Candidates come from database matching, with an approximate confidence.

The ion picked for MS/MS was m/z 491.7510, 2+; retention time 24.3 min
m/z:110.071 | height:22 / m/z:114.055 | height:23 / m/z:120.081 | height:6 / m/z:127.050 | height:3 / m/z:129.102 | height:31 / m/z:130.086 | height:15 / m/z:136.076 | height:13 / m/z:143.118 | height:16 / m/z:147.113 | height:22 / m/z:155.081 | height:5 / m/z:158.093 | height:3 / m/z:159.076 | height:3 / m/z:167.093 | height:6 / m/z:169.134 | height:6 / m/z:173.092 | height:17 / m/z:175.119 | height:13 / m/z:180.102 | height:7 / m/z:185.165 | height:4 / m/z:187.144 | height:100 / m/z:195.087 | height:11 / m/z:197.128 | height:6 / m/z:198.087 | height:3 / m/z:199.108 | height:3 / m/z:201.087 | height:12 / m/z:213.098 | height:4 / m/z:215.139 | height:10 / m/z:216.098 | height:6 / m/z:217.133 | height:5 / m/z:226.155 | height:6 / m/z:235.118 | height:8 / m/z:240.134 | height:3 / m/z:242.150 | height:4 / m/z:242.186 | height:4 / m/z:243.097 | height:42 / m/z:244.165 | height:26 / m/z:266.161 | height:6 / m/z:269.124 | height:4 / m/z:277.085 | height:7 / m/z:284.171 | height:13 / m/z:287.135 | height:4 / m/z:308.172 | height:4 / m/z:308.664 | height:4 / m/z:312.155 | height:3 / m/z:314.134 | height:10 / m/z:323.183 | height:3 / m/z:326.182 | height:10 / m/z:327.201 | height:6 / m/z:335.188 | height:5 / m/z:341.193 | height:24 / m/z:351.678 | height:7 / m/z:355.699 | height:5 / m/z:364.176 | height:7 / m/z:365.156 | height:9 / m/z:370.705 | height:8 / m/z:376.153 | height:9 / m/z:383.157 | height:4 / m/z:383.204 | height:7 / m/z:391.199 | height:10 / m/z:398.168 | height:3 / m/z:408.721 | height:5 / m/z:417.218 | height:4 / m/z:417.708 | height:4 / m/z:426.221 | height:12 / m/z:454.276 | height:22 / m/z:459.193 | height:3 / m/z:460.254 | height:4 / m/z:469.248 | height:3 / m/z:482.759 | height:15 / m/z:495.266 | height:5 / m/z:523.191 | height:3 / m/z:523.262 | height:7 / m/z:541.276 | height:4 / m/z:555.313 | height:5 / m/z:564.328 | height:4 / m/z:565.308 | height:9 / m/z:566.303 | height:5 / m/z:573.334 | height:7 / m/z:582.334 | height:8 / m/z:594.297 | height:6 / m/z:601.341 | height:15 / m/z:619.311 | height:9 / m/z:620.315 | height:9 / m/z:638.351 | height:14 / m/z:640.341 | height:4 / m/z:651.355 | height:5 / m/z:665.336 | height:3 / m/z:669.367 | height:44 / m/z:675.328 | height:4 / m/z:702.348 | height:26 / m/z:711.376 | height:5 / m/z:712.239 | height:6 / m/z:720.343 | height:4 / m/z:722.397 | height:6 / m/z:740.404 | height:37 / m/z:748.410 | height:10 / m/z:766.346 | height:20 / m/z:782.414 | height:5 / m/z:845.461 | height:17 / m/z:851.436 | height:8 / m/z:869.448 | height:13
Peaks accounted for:
mz,ion
669.367,y6
243.097,b2
740.404,y7
129.102,y1-H2O
341.193,y3
114.055,b1
454.276,y4
110.071,H immonium
147.113,y1
130.086,y1-NH3
284.171,y2
869.448,y8
426.221,y8-H2O^2+
314.134,b3
326.182,y6-H2O^2+
565.308,y5-NH3
851.436,y8-H2O
582.334,y5
370.705,y7^2+
266.161,y2-H2O
722.397,y7-H2O
651.355,y6-H2O
335.188,y6^2+
269.124,internal-ASQ-H2O
287.135,internal-ASQ
308.172,internal-LGH
383.157,b4-H2O
323.183,y3-H2O
Proposed sequence: (ac)-AEASQLGHK
Confidence: near certain, 99%
Theoretical neutral mass: 981.4880 Da
Intensity explained: 40%
Species: Homo sapiens
Precursor neutral mass: 981.487 Da
Residues whose order the peaks leave open: none

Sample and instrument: Sample source (organism): Homo sapiens. Proteins were cut into peptides with trypsin. Precursors were fragmented using HCD.